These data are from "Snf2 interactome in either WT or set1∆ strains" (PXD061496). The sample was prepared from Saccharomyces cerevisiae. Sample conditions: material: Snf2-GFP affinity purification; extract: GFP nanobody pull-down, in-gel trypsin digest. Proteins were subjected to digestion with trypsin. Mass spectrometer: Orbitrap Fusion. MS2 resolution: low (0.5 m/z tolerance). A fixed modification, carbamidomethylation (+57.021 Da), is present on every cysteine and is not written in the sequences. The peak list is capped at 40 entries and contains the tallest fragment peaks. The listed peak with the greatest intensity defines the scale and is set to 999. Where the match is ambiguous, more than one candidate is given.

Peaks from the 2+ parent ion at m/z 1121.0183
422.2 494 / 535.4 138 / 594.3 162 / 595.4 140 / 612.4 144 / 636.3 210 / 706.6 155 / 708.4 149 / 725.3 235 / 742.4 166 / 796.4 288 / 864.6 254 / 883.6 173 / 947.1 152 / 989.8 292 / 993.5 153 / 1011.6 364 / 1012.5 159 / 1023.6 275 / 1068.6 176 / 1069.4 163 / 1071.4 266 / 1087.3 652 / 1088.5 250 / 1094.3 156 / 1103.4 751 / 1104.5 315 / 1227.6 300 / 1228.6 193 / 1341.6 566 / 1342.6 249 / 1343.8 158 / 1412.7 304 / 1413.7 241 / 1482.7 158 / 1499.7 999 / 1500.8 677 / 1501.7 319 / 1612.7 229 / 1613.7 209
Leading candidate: ISNANEISANTN[Deamidated]NTCTISTSK
Certainty: 75%
Other possibilities: ISNANEISANTNN[Deamidated]TCTISTSK, probability 20%
These differ only in where the modification sits.
Measured neutral mass: 2240.022 Da
Matched peaks (best match): 1499.7 (y14) | 1500.8 (y14 iso1) | 1341.6 (y12) | 422.2 (y4) | 1011.6 (y9) | 1412.7 (y13) | 1227.6 (y11) | 796.4 (y7) | 1342.6 (y12 iso1) | 1413.7 (y13 iso1) | 725.3 (b7-17) | 1612.7 (y15) | 636.3 (y6) | 1613.7 (y15 iso1) | 1228.6 (y11 iso1) | 883.6 (b9-17) | 742.4 (b7) | 1012.5 (y9 iso1) | 1482.7 (y14-17) | 993.5 (y9-18) | 612.4 (b6-17) | 535.4 (y5)